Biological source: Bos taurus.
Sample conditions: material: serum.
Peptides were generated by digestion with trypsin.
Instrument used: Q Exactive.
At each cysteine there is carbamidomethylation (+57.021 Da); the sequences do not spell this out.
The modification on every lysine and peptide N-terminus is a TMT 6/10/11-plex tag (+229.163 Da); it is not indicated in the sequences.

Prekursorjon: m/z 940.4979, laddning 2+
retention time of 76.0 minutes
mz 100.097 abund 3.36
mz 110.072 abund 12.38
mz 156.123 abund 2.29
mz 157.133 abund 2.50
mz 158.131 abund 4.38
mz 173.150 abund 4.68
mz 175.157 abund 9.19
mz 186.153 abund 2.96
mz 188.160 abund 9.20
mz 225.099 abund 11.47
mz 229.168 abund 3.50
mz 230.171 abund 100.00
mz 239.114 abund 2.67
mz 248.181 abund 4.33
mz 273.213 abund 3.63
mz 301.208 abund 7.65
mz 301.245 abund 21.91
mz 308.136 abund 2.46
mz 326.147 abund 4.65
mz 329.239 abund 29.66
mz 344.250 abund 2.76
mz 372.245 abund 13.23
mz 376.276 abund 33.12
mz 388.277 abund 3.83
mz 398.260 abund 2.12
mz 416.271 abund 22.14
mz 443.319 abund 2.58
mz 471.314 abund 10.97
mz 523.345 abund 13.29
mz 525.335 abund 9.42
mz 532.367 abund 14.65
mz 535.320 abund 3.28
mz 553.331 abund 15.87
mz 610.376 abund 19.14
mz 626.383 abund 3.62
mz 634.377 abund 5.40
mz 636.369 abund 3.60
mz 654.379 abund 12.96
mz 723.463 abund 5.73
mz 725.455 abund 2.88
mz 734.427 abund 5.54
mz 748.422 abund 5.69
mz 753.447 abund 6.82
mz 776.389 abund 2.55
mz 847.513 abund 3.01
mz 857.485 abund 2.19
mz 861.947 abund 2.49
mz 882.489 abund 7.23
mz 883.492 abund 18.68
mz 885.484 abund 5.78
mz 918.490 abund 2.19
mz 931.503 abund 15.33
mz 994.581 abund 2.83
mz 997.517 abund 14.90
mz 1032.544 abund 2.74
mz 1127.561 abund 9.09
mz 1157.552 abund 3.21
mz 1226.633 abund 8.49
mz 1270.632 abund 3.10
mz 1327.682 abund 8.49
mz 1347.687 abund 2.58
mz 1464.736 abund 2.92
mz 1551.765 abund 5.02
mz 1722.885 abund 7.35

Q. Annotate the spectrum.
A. {"H immonium": 110.072, "int. SH": 225.099, "tag ion": 230.171, "int. HT": 239.114, "a1": 301.245, "int. SHT-18": 308.136, "int. SHT": 326.147, "b1": 329.239, "y1": 376.276, "a2": 388.277, "b2-18": 398.260, "b2": 416.271, "y2": 523.345, "a3": 525.335, "b3-18": 535.320, "b3": 553.331, "y3": 610.376, "a4": 626.383, "b4-18": 636.369, "b4": 654.379, "y4": 723.463, "a5": 725.455, "b5": 753.447, "y11^2": 776.389, "b6": 882.489, "y5": 883.492, "parent-18^2": 931.503, "b7": 997.517, "y7": 1127.561, "b8": 1157.552, "y8": 1226.633, "b9": 1270.632, "y9": 1327.682, "y10": 1464.736, "y11": 1551.765}

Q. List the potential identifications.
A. VSHTVEDCLSFK
Estimated confidence: 0.90
Likely interfering peptide: AAVYNHFISDGVK [z=2] - b2 372.245, b3 471.314, y3 532.367, b4 634.377, y5 734.427, b5 748.422, y6 847.513, b6 885.484, y7 994.581, b7 1032.544, b10 1347.687